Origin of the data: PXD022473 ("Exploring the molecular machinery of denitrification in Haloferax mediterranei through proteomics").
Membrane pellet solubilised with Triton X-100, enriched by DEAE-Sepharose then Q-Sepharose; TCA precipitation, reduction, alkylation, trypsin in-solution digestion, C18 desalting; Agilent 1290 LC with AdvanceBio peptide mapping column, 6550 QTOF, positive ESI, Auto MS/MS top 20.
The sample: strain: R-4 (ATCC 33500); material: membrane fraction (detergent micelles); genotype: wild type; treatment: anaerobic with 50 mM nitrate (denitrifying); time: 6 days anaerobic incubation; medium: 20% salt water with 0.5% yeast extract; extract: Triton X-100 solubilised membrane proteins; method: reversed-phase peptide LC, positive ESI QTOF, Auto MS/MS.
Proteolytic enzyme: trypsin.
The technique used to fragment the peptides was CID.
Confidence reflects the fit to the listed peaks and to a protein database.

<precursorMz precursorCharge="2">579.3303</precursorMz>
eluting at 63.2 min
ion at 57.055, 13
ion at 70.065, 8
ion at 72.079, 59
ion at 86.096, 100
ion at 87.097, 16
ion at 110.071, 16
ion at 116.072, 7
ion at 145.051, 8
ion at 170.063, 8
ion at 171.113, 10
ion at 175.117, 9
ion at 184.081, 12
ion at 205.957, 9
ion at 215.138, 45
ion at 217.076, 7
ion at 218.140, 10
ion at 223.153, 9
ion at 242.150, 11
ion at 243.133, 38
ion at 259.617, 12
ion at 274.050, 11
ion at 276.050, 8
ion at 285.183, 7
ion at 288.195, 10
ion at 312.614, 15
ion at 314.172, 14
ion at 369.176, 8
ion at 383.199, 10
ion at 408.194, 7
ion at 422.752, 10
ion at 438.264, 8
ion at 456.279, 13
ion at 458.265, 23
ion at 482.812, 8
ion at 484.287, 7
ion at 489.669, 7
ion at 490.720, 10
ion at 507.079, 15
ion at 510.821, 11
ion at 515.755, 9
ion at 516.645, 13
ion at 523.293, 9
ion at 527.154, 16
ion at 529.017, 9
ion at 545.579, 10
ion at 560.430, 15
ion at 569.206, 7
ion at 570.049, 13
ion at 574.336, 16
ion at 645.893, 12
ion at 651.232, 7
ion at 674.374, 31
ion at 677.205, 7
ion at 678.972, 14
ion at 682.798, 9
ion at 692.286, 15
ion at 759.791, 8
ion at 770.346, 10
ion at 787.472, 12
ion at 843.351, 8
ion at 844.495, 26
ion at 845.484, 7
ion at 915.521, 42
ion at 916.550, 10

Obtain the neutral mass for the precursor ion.
Taking the proton mass 1.00728 off the m/z and then multiplying by 2 gives 1156.646 Da.

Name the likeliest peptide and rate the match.
LEAGLTDGLIR - 99%

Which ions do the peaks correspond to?
imm. L/I 86.10 | a2 215.14 | y9 915.52 | b2 243.13 | y6 674.37 | y8 844.50 | y9++ 458.27 | b3 314.17 | y7 787.47 | int AGL 242.15 | y8++ 422.75 | y1 175.12